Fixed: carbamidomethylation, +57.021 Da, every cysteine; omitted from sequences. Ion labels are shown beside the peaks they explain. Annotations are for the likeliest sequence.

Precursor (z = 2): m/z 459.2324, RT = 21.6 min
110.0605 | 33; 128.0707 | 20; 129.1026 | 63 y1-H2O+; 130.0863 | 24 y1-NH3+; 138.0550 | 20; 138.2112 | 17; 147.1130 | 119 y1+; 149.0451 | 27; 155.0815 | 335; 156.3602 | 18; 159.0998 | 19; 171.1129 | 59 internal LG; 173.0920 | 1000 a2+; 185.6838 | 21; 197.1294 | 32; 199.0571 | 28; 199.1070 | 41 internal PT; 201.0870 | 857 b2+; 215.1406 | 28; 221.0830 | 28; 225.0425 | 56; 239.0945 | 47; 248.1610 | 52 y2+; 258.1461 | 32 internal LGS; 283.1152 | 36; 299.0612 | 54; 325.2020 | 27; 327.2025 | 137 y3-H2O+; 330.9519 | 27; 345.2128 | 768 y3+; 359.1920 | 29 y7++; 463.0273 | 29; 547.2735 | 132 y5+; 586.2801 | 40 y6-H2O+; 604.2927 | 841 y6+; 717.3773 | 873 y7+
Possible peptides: {"AELGSDPTK": 0.99}
Calculated monoisotopic mass: 916.4502 Da
Error: +0.1 ppm
Order not shown by the fragments: A1-E2, S5-D6

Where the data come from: The specimen is from Homo sapiens. The peptide ions were fragmented by HCD.